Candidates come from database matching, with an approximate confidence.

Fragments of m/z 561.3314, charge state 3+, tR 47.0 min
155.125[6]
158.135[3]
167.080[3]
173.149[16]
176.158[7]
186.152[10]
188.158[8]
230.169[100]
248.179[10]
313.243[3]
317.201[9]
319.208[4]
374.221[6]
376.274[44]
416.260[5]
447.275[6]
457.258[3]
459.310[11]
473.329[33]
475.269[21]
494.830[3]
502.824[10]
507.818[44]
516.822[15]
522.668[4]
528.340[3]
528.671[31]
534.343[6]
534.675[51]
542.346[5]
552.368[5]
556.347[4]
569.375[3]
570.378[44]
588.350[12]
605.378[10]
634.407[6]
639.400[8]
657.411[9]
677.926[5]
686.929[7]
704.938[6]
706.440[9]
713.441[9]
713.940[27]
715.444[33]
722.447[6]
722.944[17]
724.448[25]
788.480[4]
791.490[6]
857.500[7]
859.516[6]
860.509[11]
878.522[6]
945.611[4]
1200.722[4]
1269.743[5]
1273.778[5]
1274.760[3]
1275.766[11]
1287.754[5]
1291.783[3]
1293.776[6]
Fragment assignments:
intact tag	230.169
b1	317.201
b2	374.221
y1	376.274
a3	447.275
b3-H2O	457.258
y2	473.329
b3	475.269
b6-H3PO4++	507.818
precursor-H3PO4+++	528.671
y3-H2O	552.368
b7-H3PO4++	556.347
y3	570.378
b4	588.350
y8-H3PO4++	634.407
y4-H3PO4	639.400
b5	945.611
Suggested sequence: [+229.1629]-SGTLK[+229.1629]S[+79.9663]PPK[+229.1629] (confident, 99%)
Mods: a TMT 6/10/11-plex tag on the N-terminus, a TMT 6/10/11-plex tag on K5, phosphorylation on S6 and a TMT 6/10/11-plex tag on K9 | Calculated mass: 1680.9784 Da | Mass error: -3.6 ppm | Protein's organism: Homo sapiens | Neutral mass: 1680.972 Da | Residues the ladder does not order: none

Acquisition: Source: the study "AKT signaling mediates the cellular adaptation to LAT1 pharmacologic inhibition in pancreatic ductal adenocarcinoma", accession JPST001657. Sampled organism(s): Homo sapiens. Peptides were generated by digestion with trypsin. Mass spectrometer used: Q Exactive.